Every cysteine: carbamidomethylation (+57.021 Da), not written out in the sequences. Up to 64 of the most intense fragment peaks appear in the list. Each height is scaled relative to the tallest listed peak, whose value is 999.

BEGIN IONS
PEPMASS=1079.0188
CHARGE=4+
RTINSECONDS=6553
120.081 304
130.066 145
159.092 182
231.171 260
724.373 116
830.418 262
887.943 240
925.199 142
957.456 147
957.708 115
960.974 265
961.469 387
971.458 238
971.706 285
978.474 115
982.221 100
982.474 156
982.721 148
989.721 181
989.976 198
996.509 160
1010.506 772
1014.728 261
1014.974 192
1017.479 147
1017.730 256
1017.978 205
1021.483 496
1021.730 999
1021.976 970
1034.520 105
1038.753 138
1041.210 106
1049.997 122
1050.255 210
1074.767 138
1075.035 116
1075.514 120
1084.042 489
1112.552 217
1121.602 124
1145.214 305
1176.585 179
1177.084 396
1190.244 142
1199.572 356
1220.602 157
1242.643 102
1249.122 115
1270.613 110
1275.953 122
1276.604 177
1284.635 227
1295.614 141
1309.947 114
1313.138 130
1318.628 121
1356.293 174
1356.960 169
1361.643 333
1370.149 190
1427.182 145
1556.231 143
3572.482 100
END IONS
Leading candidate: DSVRSGPFGQIFRPDNFVFGQ[+0.9840]SGAGNNWAKGHYTEGAELV
Est. probability: 80%
Measured neutral mass: 4312.046 Da
Peak assignments:
231.17 → y2
1075.51 → y10
1270.61 → y24^2
724.37 → b13^2
830.42 → b15^2
960.97 → b17^2
1010.51 → b18^2
1084.04 → b19^2
1112.55 → b20^2
1177.08 → b21^2
1220.60 → b22^2
1249.12 → b23^2
1284.64 → b24^2
1313.14 → b25^2
1370.15 → b26^2
1427.18 → b27^2
1275.95 → b35^3
1318.63 → b37^3
1361.64 → b38^3
1075.04 → b19-18^2
1074.77 → precursor-17^4
120.08 → imm F
159.09 → imm W
961.47 → b17^2+i

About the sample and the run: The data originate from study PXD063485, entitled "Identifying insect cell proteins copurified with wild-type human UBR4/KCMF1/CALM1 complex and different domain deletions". Material from Trichoplusia ni was analysed. Sample details: strain: High Five cells; material: purified recombinant human UBR4/KCMF1/CALM1 complex with copurified insect proteins; extract: HisTrap affinity and size-exclusion purification. The peptides result from digestion with Asp-N. These are HCD spectra acquired on Orbitrap Exploris 480.